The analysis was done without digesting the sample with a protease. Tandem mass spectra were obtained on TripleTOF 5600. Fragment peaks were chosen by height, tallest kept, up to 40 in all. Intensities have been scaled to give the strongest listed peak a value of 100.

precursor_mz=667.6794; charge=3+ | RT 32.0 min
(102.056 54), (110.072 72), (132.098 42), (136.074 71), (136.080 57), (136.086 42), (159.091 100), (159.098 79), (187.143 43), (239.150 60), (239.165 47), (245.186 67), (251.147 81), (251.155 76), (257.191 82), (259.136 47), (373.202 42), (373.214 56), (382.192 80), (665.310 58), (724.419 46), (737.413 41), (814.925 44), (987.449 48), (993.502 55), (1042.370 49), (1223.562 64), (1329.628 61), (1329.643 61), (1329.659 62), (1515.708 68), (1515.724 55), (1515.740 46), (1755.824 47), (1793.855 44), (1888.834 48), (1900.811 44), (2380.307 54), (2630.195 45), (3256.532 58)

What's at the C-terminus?
L/I, leucine or isoleucine.

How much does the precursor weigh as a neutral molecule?
Take the m/z, subtract 1.00728, multiply what remains by 3, and you get 2000.016 Da.

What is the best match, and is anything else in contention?
1. IHMKQVGYEDQWLQLL	high

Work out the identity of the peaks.
102.056 (imm(E)), 110.072 (imm(H)), 136.074 (imm(Y)), 159.091 (imm(W)), 245.186 (y2), 251.147 (b2), 382.192 (b3), 665.310 (b11^2+), 737.413 (b6), 1329.628 (b11), 1515.708 (b12)

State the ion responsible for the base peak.
Peak at m/z 159.091, assigned imm(W): the immonium ion of tryptophan.

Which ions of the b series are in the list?
b2, b3, b6, b11 and b12.

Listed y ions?
y2.